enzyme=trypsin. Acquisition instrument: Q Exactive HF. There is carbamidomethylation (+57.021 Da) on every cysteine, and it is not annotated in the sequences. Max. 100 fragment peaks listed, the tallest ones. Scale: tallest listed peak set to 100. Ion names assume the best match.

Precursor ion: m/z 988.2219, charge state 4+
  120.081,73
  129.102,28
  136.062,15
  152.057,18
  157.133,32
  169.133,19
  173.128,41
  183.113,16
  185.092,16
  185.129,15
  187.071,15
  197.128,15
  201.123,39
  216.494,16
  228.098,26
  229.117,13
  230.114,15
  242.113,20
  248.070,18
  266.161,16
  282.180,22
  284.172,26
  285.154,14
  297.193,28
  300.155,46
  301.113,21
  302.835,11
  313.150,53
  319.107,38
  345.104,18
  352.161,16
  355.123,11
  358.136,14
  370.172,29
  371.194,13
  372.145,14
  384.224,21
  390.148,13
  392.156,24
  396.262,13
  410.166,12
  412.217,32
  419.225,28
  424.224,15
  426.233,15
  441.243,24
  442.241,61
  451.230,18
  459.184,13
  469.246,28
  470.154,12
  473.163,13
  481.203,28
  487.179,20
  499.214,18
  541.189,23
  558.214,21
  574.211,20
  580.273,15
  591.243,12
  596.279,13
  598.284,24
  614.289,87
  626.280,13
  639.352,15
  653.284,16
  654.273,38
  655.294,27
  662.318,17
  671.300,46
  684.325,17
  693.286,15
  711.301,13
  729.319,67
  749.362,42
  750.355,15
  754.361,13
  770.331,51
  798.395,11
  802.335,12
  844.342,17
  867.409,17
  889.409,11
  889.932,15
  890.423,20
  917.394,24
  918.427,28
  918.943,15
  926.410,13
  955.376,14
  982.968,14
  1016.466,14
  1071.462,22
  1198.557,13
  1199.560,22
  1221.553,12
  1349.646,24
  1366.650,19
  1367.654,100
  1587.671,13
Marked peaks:
1367.654 → y13
614.289 → y6
120.081 → imm. F
729.319 → y7
442.241 → y4
313.150 → internal-PSGA
671.300 → b7
300.155 → b3
654.273 → b7-NH3
412.217 → internal-PSGAV
157.133 → a2
297.193 → internal-PAK
129.102 → y1-H2O
284.172 → y2
1349.646 → y13-H2O
1071.462 → y10
1199.560 → y11
301.113 → internal-DAN
242.113 → internal-GPS
345.104 → internal-GGDD
684.325 → y13^2
844.342 → y8
867.409 → b9
266.161 → y2-H2O
653.284 → b7-H2O
426.233 → internal-PVTQ
889.932 → y18^2
750.355 → b8-H2O
424.224 → y4-H2O
185.129 → b2
982.968 → y20^2
955.376 → y9-NH3
358.136 → internal-DANG
711.301 → y7-H2O
596.279 → y6-H2O
396.262 → internal-VPAK
1587.671 → b16
371.194 → b4
Candidate: AIDANGEPVTQGGDDFVVTVEGPSGAVPAKVQDN[Deamidated]GDGTHK (90%)
Monoisotopic mass: 3948.8613 Da | Share of listed intensity explained: 48% | Bond coverage: 16 of 39 | From protein: Calponin-homology (CH) domain-containing protein (PROFUN_04164, A0A2P6NVT1) | Location: 789-828